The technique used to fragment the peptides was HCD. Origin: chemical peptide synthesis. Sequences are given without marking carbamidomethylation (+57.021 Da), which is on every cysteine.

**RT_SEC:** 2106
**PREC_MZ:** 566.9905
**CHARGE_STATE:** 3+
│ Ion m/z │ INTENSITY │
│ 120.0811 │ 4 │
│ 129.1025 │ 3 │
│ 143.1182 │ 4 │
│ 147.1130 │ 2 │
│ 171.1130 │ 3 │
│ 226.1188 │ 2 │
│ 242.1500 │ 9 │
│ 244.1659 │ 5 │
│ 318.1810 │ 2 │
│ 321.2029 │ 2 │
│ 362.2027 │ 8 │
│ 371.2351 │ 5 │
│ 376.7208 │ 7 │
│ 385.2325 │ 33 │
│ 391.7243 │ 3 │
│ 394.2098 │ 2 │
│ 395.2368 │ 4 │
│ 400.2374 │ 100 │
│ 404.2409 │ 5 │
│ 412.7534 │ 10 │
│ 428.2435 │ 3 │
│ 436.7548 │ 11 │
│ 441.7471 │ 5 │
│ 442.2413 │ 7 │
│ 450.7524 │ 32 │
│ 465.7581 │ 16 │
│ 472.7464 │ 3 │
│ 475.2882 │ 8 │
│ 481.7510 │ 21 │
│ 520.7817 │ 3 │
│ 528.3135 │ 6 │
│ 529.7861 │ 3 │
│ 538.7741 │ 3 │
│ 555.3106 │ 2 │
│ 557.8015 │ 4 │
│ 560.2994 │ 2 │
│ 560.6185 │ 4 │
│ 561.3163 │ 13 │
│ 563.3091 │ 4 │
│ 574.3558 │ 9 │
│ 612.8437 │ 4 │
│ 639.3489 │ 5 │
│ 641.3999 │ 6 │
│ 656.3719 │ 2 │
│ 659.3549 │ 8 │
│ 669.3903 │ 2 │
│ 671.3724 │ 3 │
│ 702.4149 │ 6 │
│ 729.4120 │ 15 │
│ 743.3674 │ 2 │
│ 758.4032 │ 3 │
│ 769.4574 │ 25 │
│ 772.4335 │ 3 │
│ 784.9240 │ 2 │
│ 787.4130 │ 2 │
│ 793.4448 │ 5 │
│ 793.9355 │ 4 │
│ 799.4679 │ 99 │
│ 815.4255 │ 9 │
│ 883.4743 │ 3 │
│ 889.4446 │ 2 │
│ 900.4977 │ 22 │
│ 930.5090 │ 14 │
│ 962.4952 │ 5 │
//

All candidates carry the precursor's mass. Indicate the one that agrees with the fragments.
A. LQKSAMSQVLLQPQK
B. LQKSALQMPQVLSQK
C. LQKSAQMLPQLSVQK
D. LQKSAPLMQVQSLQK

Option B, LQKSALQMPQVLSQK.

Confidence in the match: 99%
Assignments: 147.1130 is y1 +K; 362.2027 is y3 +SQ; 475.2882 is y4 +L; 574.3558 is y5 +V; 702.4149 is y6 +Q; 799.4679 is y7 +P; 400.2374 is y7²⁺; 930.5090 is y8 +M; 465.7581 is y8²⁺; 529.7861 is y9²⁺ +Q; 729.4120 is y13²⁺; 793.4448 is y14²⁺ +Q; 242.1500 is b2 +LQ; 528.3135 is b5 +KSA; 641.3999 is b6 +L; 321.2029 is b6²⁺; 769.4574 is b7 +Q; 385.2325 is b7²⁺; 900.4977 is b8 +M; 450.7524 is b8²⁺; 563.3091 is b10²⁺ +PQ; 612.8437 is b11²⁺ +V; 669.3903 is b12²⁺ +L; 129.1025 is y1-H2O; 391.7243 is y7-NH3²⁺; 520.7817 is y9-H2O²⁺; 784.9240 is y14-NH3²⁺; 376.7208 is b7-NH3²⁺; 883.4743 is b8-NH3; 441.7471 is b8-H2O²⁺; 442.2413 is b8-NH3²⁺; 561.3163 is p-NH3³⁺; 226.1188 is internal-PQ